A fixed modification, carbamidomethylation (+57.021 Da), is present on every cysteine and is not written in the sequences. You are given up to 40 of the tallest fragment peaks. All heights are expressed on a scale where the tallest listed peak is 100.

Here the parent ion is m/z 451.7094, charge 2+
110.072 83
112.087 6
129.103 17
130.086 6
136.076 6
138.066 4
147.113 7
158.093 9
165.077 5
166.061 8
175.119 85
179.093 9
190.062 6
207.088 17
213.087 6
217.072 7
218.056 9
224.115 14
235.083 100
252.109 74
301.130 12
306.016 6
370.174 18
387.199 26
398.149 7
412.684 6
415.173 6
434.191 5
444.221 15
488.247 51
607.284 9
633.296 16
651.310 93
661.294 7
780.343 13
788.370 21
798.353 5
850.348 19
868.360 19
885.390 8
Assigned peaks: 175.119 y_1, 387.199 y_3, 488.247 y_4, 651.310 y_5, 788.370 y_6, 252.109 b_2, 415.173 b_3, 158.093 y_1-NH3, 370.174 y_3-NH3, 633.296 y_5-H2O, 235.083 b_2-NH3, 398.149 b_3-NH3, 224.115 a_2, 213.087 internal PD, 301.130 internal HY, 110.072 imm(H), 112.087 imm(R-NH3), 136.076 imm(Y)
Plausible peptides: {"NHYTPDR": 0.98}
PTMs: none; Elemental formula: C38H55N13O13; Calculated monoisotopic mass: 901.4042 Da; Precursor error: +0.0 ppm; Bonds covered: 5 of 6; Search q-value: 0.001; Neutral mass: 901.404 Da; Residues the ladder does not order: P5-D6

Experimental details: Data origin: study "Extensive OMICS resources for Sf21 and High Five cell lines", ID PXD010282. Species in the dataset: Spodoptera frugiperda and Trichoplusia ni. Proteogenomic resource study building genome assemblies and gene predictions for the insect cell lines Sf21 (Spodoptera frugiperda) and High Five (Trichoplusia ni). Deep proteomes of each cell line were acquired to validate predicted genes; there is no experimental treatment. Sample details: strain: Sf21; material: cells; extract: tryptic peptides, high pH reversed-phase prefractionated; method: MaxQuant Andromeda peak list, HCD FTMS. Proteins were cut into peptides with trypsin. Fragment peaks have been charge-reduced to 1+ wherever their charge could be determined.